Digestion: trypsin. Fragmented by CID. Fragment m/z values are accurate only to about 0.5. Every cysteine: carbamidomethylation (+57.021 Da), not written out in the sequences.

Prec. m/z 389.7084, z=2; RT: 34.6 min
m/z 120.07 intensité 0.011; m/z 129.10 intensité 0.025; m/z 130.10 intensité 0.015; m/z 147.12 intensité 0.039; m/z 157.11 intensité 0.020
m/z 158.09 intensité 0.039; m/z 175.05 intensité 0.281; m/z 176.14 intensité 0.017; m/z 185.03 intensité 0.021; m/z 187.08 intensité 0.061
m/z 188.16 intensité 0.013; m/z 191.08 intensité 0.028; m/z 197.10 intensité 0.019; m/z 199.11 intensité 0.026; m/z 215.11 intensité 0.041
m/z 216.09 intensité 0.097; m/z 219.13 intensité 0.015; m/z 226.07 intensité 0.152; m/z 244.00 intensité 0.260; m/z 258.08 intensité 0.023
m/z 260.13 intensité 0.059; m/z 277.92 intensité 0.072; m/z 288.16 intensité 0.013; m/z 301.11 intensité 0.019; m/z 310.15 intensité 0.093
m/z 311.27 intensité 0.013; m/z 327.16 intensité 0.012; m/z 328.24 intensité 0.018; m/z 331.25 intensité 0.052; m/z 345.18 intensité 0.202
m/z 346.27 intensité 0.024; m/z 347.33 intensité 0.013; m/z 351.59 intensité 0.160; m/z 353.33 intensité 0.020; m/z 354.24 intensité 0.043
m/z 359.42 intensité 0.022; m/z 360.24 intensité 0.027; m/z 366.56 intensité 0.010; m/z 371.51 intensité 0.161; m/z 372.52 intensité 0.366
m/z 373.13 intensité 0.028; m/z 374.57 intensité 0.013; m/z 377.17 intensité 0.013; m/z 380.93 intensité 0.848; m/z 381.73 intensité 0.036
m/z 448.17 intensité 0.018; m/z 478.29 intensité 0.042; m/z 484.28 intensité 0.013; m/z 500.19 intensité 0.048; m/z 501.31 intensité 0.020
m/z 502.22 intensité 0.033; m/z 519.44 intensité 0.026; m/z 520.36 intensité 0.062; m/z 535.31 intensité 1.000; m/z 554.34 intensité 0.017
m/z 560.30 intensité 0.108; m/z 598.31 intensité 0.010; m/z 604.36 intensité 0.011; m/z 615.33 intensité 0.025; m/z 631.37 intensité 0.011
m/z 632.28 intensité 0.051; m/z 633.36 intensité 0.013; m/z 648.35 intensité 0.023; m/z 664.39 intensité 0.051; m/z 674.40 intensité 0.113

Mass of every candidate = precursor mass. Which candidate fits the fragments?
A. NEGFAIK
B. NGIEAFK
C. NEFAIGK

A, sequence NEGFAIK.

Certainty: 0.99
Ions assigned:
y5 535.31
prec-H2O^2 380.93
b2 244.00
b2-H2O 226.07
a2 216.09
y2 260.13
y3 331.25
b6 632.28
y6 664.39
y4 478.29
y1 147.12
b5-NH3 502.22
y1-H2O 129.10
b6-NH3 615.33
b6 13C 633.36